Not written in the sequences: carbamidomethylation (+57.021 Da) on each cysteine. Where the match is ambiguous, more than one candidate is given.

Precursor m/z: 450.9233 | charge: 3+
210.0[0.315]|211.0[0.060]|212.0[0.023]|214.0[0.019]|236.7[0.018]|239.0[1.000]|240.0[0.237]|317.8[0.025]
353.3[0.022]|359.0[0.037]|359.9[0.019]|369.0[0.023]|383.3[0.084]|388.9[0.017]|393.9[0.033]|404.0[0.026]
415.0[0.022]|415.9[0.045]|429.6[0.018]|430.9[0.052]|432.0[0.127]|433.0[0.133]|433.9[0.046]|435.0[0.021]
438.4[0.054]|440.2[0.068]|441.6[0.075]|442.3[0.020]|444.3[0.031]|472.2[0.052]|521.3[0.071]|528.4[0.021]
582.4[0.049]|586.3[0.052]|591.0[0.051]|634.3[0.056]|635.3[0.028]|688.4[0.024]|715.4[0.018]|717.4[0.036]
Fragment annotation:
* 472.2 = y4
* 586.3 = y5
* 717.4 = y6
* 591.0 = y11^2
* 521.3 = b6
* 634.3 = b7
* 317.8 = b7^2
* 383.3 = b8^2
* 440.2 = b9^2
* 635.3 = b7 iso1
Likeliest peptide: VAGPPVIMNPISR
Probability: 0.90
Modified residues: none; Molecular formula: C60H103N17O16S; Theoretical neutral mass: 1349.7489 Da; Precursor error: -0.6 ppm; Bond coverage: 5 of 12; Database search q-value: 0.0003

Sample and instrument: Digestion protease: trypsin. How were the ions fragmented? By CID. The fragment scans are low resolution (about ±0.5 m/z).